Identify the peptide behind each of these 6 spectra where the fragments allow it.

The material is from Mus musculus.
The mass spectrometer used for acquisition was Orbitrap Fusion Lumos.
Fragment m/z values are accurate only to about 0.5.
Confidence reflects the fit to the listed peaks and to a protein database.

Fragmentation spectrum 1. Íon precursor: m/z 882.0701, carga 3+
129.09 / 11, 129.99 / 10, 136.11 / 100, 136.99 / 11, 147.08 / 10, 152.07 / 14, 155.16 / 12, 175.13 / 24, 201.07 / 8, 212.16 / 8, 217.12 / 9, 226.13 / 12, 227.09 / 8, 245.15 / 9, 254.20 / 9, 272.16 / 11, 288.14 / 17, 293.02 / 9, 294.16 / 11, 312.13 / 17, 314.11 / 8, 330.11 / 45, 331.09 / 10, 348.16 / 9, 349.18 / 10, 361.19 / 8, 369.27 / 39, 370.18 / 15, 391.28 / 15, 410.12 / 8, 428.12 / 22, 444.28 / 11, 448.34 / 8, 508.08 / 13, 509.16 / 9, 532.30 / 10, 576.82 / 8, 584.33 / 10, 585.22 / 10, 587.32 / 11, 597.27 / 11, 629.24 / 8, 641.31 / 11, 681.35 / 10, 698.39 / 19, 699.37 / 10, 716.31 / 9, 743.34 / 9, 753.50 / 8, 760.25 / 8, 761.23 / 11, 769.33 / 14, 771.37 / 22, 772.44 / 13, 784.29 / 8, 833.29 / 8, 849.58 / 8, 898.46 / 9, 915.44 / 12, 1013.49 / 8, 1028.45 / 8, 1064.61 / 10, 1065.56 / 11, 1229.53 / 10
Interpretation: GPPPEPPVPPVPGVSEDEAGGPGS[+79.9663]ADR
Reliability: 0.98
Fragment annotation:
* 175.13 = y1
* 361.19 = y3
* 585.22 = y5
* 155.16 = b2
* 349.18 = b4
* 771.37 = b8
* 1064.61 = b11
* 272.16 = y2-H2O
* 584.33 = y6-H3PO4
* 641.31 = y7-H3PO4
* 698.39 = y8-H3PO4
* 769.33 = y9-H3PO4
* 898.46 = y10-H3PO4
* 1013.49 = y11-H3PO4
* 1229.53 = y13-H3PO4
* 753.50 = b8-H2O
* 849.58 = precursor-H3PO4+++
* 699.37 = y8-H3PO4 M+1
* 772.44 = b8 M+1

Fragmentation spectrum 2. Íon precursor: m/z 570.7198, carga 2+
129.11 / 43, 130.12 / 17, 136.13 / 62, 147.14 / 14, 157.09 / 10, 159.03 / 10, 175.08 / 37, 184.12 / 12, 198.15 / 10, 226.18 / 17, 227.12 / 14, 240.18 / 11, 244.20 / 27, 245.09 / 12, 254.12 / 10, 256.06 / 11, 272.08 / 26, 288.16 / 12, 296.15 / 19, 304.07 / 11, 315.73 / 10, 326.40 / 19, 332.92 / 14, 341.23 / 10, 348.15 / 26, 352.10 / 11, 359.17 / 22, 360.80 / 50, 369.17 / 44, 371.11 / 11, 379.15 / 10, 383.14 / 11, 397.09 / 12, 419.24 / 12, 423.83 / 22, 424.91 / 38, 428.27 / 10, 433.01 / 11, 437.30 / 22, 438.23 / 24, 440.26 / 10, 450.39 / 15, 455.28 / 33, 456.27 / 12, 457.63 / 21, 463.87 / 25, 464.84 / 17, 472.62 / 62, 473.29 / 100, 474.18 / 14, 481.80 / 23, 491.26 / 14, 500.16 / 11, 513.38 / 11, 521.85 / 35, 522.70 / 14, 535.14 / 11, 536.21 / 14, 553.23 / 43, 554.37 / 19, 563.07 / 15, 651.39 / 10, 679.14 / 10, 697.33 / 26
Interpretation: GGSGSGSDS[+79.9663]PPR
Reliability: 0.95
Fragment annotation:
* 175.08 = y1
* 272.08 = y2
* 369.17 = y3
* 536.21 = y4
* 651.39 = y5
* 157.09 = y1-H2O
* 254.12 = y2-H2O
* 438.23 = y4-H3PO4
* 553.23 = y5-H3PO4
* 697.33 = y7-H3PO4
* 184.12 = b3-H2O
* 521.85 = precursor-H3PO4++
* 554.37 = y5-H3PO4 M+1

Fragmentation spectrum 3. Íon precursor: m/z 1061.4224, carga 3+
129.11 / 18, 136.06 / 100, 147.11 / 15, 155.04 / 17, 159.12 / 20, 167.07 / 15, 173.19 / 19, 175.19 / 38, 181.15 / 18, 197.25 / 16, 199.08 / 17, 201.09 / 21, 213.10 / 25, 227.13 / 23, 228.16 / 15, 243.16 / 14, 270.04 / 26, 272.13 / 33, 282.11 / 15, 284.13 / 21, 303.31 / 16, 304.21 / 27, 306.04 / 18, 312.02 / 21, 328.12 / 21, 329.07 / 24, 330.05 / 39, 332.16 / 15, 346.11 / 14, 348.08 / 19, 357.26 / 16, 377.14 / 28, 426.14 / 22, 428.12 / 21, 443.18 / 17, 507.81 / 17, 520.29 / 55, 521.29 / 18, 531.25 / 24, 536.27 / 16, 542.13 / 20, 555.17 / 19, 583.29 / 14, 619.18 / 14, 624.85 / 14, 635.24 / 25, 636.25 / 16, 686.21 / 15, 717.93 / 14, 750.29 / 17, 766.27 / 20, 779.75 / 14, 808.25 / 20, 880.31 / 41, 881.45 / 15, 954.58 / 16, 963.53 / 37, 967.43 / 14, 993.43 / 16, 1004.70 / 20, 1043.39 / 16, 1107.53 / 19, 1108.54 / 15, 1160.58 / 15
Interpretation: unassigned

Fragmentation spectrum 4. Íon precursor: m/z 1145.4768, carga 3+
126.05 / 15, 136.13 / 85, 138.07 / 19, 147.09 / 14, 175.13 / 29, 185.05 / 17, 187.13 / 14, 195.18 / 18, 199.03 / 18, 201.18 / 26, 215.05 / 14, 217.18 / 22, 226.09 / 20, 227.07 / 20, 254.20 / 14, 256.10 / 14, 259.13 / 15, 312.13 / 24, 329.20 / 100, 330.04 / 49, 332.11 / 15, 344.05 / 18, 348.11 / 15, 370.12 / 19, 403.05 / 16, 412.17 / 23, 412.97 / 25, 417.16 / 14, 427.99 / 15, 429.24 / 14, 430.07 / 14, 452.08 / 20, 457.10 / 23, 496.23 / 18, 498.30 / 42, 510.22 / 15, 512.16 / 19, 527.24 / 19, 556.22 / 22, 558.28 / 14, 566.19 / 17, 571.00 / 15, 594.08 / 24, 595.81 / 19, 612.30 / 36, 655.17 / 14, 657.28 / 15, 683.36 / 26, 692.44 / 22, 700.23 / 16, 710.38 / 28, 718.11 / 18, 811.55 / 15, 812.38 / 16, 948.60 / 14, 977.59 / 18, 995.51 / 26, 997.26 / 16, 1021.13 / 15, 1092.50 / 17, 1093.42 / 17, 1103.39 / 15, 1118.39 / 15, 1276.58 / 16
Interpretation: unassigned

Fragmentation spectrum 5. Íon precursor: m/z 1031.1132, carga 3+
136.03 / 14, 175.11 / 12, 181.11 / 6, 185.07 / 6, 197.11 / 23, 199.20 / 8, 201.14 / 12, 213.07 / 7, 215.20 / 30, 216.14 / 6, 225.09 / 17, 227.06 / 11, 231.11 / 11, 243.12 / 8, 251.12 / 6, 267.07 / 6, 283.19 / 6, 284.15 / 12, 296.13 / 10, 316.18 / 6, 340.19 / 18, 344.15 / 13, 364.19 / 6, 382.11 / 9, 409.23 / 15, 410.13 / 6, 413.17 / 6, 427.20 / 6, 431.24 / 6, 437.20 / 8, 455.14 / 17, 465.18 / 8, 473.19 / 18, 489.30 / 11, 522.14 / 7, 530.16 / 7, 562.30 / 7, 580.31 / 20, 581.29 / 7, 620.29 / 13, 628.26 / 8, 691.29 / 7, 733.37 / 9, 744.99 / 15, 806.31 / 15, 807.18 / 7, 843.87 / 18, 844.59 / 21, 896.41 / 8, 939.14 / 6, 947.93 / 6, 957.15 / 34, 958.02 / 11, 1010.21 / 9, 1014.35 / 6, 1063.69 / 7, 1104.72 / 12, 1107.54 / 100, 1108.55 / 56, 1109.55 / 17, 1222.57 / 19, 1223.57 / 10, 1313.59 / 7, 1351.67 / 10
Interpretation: ELDDISLT[+79.9663]PDPEPTHEDPNYLMANER
Reliability: 0.90
Not ruled out: ELDDIS[+79.9663]LTPDPEPTHEDPNYLMANER (0.10)
Fragment annotation (first sequence):
* 175.11 = y1
* 489.30 = y4
* 620.29 = y5
* 733.37 = y6
* 896.41 = y7
* 1107.54 = y9
* 1222.57 = y10
* 1351.67 = y11
* 744.99 = y12++
* 843.87 = y14++
* 957.15 = y16++
* 1014.35 = y17++
* 243.12 = b2
* 473.19 = b4
* 947.93 = y16-H2O++
* 1104.72 = y19-H3PO4++
* 225.09 = b2-H2O
* 340.19 = b3-H2O
* 455.14 = b4-H2O
* 215.20 = a2
* 136.03 = Y immonium
* 1108.55 = y9 M+1
* 1223.57 = y10 M+1

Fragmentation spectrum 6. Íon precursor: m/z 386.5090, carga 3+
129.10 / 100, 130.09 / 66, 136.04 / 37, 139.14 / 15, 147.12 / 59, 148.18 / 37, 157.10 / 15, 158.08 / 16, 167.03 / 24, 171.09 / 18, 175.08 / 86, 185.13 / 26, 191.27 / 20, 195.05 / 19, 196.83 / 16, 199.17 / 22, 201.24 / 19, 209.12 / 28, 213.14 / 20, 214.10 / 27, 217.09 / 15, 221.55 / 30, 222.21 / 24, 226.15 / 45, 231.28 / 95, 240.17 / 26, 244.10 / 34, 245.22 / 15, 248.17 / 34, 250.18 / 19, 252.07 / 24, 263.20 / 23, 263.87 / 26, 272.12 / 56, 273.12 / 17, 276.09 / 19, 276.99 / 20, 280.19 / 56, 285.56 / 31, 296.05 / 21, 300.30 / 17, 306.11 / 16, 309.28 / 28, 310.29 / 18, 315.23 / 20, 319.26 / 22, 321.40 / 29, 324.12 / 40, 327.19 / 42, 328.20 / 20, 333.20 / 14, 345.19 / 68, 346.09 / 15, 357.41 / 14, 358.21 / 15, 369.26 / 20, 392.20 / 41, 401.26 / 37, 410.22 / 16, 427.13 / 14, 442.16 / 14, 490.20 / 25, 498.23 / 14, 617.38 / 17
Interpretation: RS[+79.9663]PS[+79.9663]PKPTK
Reliability: 0.99
Fragment annotation:
* 147.12 = y1
* 248.17 = y2
* 345.19 = y3
* 324.12 = b2
* 226.15 = b2-H3PO4
* 306.11 = b2-H2O
* 490.20 = b4-H3PO4
* 358.21 = b6-H3PO4++
* 296.05 = a2
* 129.10 = a1 or y1-H2O
* 285.56 = y5++ or b4-H2O++